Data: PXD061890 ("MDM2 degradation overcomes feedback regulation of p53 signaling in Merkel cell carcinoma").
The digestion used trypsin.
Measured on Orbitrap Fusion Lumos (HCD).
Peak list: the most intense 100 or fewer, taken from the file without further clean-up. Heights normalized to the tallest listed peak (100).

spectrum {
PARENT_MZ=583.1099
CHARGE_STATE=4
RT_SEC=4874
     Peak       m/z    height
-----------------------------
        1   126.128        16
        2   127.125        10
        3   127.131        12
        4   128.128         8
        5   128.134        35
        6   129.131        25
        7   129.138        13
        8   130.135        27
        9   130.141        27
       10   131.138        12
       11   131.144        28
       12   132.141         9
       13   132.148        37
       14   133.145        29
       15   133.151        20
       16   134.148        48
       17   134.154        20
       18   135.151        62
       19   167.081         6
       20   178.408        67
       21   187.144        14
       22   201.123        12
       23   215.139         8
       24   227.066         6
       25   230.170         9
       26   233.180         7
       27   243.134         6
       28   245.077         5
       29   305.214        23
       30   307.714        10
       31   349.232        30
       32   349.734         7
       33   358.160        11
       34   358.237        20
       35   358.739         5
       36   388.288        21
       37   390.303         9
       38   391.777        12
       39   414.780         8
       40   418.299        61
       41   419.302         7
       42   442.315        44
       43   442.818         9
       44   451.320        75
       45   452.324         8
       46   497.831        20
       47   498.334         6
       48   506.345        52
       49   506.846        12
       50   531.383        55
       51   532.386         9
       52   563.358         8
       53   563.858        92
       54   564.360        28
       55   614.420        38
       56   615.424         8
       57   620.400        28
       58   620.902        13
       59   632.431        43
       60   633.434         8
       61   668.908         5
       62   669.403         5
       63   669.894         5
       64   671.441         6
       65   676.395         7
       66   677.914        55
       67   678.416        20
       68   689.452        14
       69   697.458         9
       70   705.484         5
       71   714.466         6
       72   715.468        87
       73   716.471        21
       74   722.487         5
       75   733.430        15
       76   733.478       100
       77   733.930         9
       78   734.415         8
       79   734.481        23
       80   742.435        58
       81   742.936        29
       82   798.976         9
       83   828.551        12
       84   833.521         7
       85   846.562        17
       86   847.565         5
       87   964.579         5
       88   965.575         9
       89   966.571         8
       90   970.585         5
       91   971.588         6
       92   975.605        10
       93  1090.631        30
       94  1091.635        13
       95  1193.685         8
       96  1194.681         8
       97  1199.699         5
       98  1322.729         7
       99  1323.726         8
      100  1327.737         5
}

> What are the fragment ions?
126.13: reporter
127.13: reporter
127.13: reporter
128.13: reporter
128.13: reporter
129.13: reporter
129.14: reporter
130.14: reporter
130.14: reporter
131.14: reporter
131.14: reporter
132.14: reporter
132.15: reporter
133.15: reporter
133.15: reporter
134.15: reporter
134.15: reporter
135.15: reporter
187.14: int(LT-CO)
215.14: int(LT)
227.07: int(ED-H2O)
243.13: int(IE)
245.08: int(ED)
305.21: cleaved tag
358.16: int(IED)
390.30: a1
418.30: b1
419.30: b1 iso1
442.32: y2^2
442.82: y2^2 iso1
451.32: y1
452.32: y1 iso1
497.83: y3-NH3^2
498.33: y3-NH3^2 iso1
506.35: y3^2
506.85: y3^2 iso1
531.38: b2
532.39: b2 iso1
563.86: y4^2
564.36: y4^2 iso1
614.42: b3-H2O
615.42: b3-H2O iso1
620.40: y5^2
620.90: y5^2 iso1
632.43: b3
633.43: b3 iso1
668.91: y6-H2O^2
669.40: y6-H2O^2 iso1
676.40: int(DQK[TMTpro])
677.91: y6^2
678.42: y6^2 iso1
705.48: a4
715.47: b4-H2O
716.47: b4-H2O iso1
733.43: y7-H2O^2
733.48: b4
733.93: y7-H2O^2 iso1
734.48: b4 iso1
742.44: y7^2
742.94: y7^2 iso1
798.98: y8^2
828.55: b5-H2O
846.56: b5
847.57: b5 iso1
975.61: b6
1090.63: b7
1091.64: b7 iso1

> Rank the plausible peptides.
[TMTpro]-ILTTIEDLDQK[TMTpro]K[TMTpro]
Certainty: near certain
Other possibilities: none close

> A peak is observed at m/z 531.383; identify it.
The peak at m/z 531.383 is the ion b2, which here means the first 2 residues (IL), charge 1+.

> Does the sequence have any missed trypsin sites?
Uncut after K11; total 1.

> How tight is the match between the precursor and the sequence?
The error is +0.8 ppm relative to the theoretical m/z of 583.1094.

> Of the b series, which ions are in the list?
b1, b2, b3, b4, b5, b6 and b7.